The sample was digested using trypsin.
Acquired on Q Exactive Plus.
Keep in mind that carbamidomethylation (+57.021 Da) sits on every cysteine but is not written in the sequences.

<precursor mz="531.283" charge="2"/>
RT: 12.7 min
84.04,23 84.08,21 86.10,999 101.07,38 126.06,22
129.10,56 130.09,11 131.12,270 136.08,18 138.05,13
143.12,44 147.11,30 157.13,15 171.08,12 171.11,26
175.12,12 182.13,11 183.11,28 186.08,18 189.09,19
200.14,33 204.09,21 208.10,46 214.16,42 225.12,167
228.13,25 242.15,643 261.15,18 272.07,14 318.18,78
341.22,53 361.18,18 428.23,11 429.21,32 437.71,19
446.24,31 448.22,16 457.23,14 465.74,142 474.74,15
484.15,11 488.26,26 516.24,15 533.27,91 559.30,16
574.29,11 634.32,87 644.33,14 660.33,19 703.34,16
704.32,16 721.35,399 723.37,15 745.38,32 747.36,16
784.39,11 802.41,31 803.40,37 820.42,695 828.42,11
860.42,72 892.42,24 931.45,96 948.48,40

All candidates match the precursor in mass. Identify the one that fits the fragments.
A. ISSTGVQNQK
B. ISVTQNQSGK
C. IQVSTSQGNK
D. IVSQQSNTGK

Best fit: C

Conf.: very high
Matched peaks:
  84.04 Imm-Q-NH3
  84.08 Imm-K-NH3
  86.10 Imm-L/I
  101.07 Imm-Q
  129.10 y1-H2O
  130.09 y1-NH3
  147.11 y1
  171.08 internal ST-H2O
  189.09 internal ST
  200.14 internal QV-CO
  214.16 a2
  225.12 b2-NH3
  228.13 internal QV
  242.15 b2
  261.15 y2
  318.18 y3
  341.22 b3
  361.18 y7(2+)
  428.23 y4-H2O
  429.21 y4-NH3
  446.24 y4
  465.74 y9-H2O(2+)
  474.74 y9(2+)
  516.24 y5-NH3
  533.27 y5
  634.32 y6
  703.34 y7-H2O
  704.32 y7-NH3
  721.35 y7
  784.39 b8-NH3
  802.41 y8-H2O
  803.40 y8-NH3
  820.42 y8
  931.45 y9-NH3
  948.48 y9